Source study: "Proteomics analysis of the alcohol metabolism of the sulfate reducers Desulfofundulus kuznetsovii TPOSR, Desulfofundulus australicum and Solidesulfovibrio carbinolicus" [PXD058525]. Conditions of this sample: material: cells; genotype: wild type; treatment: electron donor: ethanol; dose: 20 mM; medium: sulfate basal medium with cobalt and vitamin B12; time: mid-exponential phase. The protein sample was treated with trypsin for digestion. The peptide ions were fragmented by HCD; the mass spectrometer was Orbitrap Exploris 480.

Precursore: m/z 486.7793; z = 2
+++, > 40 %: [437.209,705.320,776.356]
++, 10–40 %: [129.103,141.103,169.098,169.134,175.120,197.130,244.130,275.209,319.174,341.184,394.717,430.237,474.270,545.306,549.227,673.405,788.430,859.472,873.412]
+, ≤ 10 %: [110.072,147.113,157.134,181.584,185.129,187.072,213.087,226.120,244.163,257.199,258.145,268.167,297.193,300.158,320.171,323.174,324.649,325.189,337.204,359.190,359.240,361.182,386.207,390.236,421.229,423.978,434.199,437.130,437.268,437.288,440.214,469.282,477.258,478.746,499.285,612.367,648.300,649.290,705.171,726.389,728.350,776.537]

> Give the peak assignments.
y5 545.306, y8++ 430.237, y7 788.430, y1 175.120, y4 474.270, y8 859.472, y6 673.405, y7++ 394.717, y6++ 337.204, a2 157.134, b2 185.129, y3 361.182, b5 499.285, y7-NH3++ 386.207, y8-H2O++ 421.229, b3 300.158, b6 612.367

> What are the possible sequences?
IADKALADR (prob. 99%)
Another precursor seems to contribute: VPAGVDDGSR/2 at m/z 486.74, with b2 197.130, b3 268.167, y3 319.174, b4 325.189, y4 434.199, y5 549.227, y6 648.300, y7 705.320, y8 776.356, y9 873.412